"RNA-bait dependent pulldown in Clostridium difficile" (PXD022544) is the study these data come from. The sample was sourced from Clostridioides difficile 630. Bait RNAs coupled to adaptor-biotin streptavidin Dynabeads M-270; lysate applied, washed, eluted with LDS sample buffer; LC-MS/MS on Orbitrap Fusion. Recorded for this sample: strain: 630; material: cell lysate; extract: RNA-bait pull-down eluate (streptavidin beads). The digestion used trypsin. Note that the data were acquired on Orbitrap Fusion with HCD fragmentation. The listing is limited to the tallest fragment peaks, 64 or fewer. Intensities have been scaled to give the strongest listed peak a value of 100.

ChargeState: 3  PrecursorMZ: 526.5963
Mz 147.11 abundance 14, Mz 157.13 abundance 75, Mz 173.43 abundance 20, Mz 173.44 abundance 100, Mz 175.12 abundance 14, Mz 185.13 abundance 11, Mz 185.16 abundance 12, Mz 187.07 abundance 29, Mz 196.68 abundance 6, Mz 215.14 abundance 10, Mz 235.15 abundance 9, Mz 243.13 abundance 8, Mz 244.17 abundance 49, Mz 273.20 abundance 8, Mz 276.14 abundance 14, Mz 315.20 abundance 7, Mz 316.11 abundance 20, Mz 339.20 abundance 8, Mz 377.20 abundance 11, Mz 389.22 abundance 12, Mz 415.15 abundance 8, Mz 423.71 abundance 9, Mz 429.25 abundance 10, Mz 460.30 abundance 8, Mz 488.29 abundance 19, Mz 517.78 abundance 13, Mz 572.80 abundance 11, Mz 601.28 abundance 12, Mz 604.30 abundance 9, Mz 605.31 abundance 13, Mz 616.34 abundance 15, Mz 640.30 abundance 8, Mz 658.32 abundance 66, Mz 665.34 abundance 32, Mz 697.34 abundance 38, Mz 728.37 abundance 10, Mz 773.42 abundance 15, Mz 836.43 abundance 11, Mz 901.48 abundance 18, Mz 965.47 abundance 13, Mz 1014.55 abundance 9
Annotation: y1 +K at 147.11, y2 +P at 244.17, y3 +A at 315.20, y4 +N at 429.25, y6 +GD at 601.28, y7 +G at 658.32, b2 +M[Oxidation]K at 276.14, b3 +I at 389.22, b4 +V at 488.29, b7 +IDG at 773.42, y7-18 at 640.30
Top candidate: M[Oxidation]KIVIDGM[Oxidation]GGDNAPK
Chance of being right: 99%
Elemental formula: C65H112N18O23S2
Calculated mass: 1576.7589 Da
Protein match: Phosphate acyltransferase (plsX, Q18B41)
Position in protein: 1-15
Organism: Clostridioides difficile
Order taken from the database: M1-K2, I5-G7, G10-D11